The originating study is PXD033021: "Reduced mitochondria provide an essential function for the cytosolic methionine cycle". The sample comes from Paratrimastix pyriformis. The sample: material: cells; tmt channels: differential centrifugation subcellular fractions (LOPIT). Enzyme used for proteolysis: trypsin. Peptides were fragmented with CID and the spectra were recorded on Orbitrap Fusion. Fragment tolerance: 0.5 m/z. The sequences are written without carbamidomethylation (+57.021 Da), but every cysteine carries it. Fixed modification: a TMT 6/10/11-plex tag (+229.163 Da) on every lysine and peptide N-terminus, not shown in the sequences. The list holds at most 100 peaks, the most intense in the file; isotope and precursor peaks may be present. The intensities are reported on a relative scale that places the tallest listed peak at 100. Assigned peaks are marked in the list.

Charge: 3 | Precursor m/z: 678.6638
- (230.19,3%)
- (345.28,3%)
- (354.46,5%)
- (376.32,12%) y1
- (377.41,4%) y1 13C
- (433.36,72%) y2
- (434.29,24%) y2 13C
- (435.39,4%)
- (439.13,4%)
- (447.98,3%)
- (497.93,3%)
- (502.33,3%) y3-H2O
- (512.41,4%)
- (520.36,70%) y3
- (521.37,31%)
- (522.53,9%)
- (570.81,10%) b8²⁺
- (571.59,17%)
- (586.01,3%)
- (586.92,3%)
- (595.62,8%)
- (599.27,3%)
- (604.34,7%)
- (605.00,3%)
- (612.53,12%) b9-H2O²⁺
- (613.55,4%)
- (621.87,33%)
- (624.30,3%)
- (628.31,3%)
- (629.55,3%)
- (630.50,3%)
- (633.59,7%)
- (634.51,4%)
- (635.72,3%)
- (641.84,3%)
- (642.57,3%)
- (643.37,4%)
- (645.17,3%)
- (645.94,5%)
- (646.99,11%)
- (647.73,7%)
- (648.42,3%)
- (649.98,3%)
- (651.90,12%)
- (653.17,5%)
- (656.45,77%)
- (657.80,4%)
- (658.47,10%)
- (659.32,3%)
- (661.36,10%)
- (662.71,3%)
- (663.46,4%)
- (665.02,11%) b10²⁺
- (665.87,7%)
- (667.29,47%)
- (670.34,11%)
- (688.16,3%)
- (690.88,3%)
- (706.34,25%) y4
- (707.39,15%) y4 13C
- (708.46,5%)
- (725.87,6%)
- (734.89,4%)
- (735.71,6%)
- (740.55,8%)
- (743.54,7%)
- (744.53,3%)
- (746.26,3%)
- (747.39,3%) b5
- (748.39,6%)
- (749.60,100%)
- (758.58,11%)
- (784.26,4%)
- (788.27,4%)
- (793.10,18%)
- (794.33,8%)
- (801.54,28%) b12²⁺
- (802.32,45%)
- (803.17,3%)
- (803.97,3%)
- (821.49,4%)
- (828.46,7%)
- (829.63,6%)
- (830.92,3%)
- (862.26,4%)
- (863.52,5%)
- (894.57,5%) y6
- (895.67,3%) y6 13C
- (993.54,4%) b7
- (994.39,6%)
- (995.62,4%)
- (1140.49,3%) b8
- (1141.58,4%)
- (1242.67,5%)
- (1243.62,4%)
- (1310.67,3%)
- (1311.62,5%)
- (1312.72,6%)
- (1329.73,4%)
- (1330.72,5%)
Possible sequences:
1) VASMEDMM(ox)TSWSGK (98%)
PTMs: oxidation on M8
Mass error: +1.1 ppm
Matched intensity: 29%
Cleavages seen: 7 of 13
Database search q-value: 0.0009
Protein match: protein disulfide-isomerase (PAPYR_5846, A0ABQ8UI21)
Position in protein: 293-306
Taxon: Paratrimastix pyriformis
Precursor neutral mass: 2032.970 Da
Order not fixed by the main ion series: V1-E5, D6-M7, T9-S10